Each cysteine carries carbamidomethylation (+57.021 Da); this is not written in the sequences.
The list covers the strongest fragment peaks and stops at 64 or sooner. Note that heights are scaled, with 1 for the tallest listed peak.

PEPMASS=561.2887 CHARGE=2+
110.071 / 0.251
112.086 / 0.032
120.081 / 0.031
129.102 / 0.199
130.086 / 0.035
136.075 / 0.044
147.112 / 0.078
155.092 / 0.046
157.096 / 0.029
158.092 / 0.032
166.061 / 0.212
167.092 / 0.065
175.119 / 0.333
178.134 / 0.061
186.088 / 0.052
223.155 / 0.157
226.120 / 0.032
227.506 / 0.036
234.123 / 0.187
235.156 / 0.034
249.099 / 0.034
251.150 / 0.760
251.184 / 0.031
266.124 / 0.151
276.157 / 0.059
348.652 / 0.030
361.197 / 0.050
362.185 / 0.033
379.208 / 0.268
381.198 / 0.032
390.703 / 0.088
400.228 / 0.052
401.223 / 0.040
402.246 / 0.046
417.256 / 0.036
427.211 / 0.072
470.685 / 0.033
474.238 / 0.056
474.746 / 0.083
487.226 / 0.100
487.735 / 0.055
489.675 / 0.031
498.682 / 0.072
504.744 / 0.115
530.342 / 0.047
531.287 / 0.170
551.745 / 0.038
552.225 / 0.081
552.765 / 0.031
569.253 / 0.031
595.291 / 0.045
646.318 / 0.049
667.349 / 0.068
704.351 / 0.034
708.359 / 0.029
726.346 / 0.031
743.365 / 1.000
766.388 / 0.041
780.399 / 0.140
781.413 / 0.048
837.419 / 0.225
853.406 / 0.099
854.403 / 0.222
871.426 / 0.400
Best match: LHQPDEVQR [0.99]
Molecular formula: C47H76N16O16; Monoisotopic mass: 1120.5625 Da; Error: +0.3 ppm; Matched intensity: 61%; Bonds covered: 7 of 8; Protein match: Ectonucleoside triphosphate diphosphohydrolase 5 (ENTPD5, E1BPW0); Location: 319-327; Precursor neutral mass: 1120.563 Da; Stretches of unproven order: V7-Q8
Peaks accounted for:
m/z 110.071: Imm-H
m/z 112.086: Imm-R-NH3
m/z 158.092: y1-NH3
m/z 175.119: y1
m/z 223.155: a2
m/z 226.120: internal QP
m/z 251.150: b2
m/z 266.124: internal HQ
m/z 361.197: b3-H2O
m/z 362.185: b3-NH3
m/z 379.208: b3
m/z 402.246: y3
m/z 427.211: y7-H2O 2+
m/z 504.744: y8 2+
m/z 531.287: y4
m/z 569.253: internal PDEVQ
m/z 646.318: y5
m/z 726.346: y6-NH3
m/z 743.365: y6
m/z 853.406: y7-H2O
m/z 854.403: y7-NH3
m/z 871.426: y7

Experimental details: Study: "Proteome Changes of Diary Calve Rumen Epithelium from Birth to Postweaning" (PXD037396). The sample comes from Bos taurus. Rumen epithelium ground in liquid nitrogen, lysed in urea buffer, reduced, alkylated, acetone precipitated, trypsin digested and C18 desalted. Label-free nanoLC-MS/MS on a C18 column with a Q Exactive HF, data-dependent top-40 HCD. Digestion was done with trypsin. The peptide ions were fragmented by HCD; the mass spectrometer was Q Exactive HF.